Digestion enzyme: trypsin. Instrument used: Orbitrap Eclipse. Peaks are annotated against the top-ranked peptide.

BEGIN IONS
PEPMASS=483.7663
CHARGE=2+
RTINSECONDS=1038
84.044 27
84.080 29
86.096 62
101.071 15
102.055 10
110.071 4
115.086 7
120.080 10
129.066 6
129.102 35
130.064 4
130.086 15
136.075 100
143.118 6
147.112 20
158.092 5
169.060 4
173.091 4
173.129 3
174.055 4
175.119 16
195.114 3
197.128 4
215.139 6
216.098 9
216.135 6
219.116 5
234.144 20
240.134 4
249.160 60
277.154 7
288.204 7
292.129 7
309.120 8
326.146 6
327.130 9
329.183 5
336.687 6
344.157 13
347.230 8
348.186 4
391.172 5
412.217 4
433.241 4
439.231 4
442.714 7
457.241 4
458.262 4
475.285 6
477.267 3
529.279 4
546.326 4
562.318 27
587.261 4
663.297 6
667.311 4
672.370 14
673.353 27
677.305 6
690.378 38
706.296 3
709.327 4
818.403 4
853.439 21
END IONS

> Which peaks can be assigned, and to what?
* 147.112 = y1
* 234.144 = y2
* 347.230 = y3
* 475.285 = y4
* 562.318 = y5
* 690.378 = y6
* 853.439 = y7
* 277.154 = b2
* 129.102 = y1-18
* 130.086 = y1-17
* 216.135 = y2-18
* 458.262 = y4-17
* 672.370 = y6-18
* 673.353 = y6-17
* 336.687 = y6-18^2
* 249.160 = a2
* 216.098 = QS internal
* 292.129 = YQ internal
* 326.146 = QSQ-18 internal
* 329.183 = SQI internal
* 344.157 = QSQ internal
* 457.241 = QSQI internal
* 84.044 = immonium Q-17
* 84.080 = immonium K-17
* 86.096 = immonium L/I
* 101.071 = immonium Q
* 136.075 = immonium Y

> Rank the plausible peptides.
LYQSQISK [99%]

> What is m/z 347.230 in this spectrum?
m/z: 347.230 | Ion: y3 | Description: the last 3 residues (ISK), charge 1+

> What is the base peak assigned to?
Peak m/z 136.075 -> immonium Y: the immonium ion of tyrosine.